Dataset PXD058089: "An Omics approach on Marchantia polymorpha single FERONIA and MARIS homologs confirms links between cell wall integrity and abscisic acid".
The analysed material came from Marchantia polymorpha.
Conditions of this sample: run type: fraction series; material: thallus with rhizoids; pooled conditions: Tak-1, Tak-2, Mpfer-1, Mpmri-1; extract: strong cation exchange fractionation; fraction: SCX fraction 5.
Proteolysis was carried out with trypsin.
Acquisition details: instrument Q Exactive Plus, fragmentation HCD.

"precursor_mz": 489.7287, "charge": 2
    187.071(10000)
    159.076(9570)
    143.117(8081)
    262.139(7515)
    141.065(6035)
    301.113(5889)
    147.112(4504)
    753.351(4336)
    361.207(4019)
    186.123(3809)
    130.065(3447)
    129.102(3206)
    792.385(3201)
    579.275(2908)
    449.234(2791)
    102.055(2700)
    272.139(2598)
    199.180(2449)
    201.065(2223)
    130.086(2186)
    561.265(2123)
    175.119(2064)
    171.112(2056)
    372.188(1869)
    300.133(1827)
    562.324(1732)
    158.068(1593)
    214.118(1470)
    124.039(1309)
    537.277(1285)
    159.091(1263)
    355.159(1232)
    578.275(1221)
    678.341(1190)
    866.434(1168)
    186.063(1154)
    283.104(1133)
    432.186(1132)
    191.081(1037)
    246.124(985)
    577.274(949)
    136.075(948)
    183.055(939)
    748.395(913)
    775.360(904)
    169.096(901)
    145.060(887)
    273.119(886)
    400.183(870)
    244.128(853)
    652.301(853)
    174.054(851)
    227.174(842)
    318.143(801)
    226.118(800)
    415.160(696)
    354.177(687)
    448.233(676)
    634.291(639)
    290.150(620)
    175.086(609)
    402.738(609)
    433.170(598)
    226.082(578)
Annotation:
- 102.055: imm. E
- 129.102: y(1)-H2O
- 130.086: y(1)-NH3
- 147.112: y(1)
- 159.076: a(2)
- 159.091: imm. W
- 186.123: NV-CO internal
- 187.071: b(2)
- 214.118: NV internal
- 244.128: y(2)-H2O
- 262.139: y(2)
- 273.119: a(3)
- 283.104: b(3)-H2O
- 290.150: VW[Dioxidation]-CO internal
- 301.113: b(3)
- 318.143: VW[Dioxidation] internal
- 361.207: y(3)
- 372.188: a(4)
- 400.183: b(4)
- 432.186: NVW[Dioxidation] internal
- 433.170: W[Dioxidation]VD internal
- 561.265: y(4)-H2O
- 579.275: y(4)
- 678.341: y(5)
- 775.360: y(6)-NH3
- 792.385: y(6)
Top hit: GENVW[Dioxidation]VDK
How sure: highly likely
Competing matches: none
Monoisotopic mass: 977.4454 Da
Intensity explained: 54%
Bond coverage: 6 of 7
Precursor neutral mass: 977.443 Da